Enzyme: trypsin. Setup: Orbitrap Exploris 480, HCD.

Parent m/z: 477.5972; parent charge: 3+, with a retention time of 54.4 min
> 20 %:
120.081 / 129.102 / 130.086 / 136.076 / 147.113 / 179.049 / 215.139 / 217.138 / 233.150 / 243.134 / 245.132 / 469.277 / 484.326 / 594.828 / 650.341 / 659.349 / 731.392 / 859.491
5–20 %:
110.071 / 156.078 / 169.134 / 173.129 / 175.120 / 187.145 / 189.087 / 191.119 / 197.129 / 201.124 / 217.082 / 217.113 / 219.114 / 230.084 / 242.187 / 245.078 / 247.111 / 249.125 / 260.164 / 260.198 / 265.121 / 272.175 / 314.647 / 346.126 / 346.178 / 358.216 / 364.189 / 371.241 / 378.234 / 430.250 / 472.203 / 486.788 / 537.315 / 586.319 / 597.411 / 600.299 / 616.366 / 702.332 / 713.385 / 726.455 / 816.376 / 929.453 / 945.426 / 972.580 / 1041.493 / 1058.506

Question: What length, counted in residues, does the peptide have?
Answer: It contains 12 residues.

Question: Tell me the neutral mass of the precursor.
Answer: 1429.770 Da, obtained as 3 × (m/z − 1.00728).

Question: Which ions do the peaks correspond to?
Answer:
y1-H2O 129.102
y1-NH3 130.086
y1 147.113
y3++ 187.145
a2 215.139
y2-H2O 242.187
b2 243.134
y2 260.198
int(EDT) 346.126
y7++ 430.250
int(DENL) 472.203
y8++ 486.788
y9++ 537.315
y10-NH3++ 586.319
y10++ 594.828
y5 616.366
y11-H2O++ 650.341
y11++ 659.349
y6-H2O 713.385
y6 731.392
y7 859.491
y8 972.580
b9 1058.506

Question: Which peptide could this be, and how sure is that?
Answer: LEDTLKDENLIK [very strong]

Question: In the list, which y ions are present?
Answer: y1, y2, y3, y5, y6, y7, y8, y9, y10 and y11.